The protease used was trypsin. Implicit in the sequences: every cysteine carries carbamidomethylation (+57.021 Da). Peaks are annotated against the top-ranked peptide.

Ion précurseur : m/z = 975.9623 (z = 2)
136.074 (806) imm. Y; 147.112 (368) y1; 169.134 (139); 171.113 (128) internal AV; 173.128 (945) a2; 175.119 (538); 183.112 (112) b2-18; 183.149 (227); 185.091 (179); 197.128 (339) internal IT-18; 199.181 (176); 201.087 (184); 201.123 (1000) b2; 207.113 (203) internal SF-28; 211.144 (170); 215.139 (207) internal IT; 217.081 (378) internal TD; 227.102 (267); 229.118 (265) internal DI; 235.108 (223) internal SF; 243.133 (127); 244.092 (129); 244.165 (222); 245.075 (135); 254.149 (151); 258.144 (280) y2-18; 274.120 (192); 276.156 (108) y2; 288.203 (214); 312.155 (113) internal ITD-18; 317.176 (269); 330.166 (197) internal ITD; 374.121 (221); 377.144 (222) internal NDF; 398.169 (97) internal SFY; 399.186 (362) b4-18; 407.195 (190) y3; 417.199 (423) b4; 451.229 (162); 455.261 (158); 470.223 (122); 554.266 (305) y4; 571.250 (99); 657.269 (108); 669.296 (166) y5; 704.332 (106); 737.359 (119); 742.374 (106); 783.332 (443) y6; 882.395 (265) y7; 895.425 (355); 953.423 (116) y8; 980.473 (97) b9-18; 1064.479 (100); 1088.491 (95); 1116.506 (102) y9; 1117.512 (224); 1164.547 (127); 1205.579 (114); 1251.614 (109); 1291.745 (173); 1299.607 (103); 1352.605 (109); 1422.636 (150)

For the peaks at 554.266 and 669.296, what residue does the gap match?
Gap of 115.030 observed, consistent with residue mass 115.027 for aspartate (D).

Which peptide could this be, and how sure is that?
SITDIASFYAVNDFMEK
Estimated probability: 0.99
Next best: none close

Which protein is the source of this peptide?
Uncharacterized protein (A0A5K4F3V1), residues 87 to 103; number of other genes with the same peptide: 1.

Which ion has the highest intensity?
m/z: 201.123 | Ion: b2 | Description: the first 2 residues (SI), charge 1+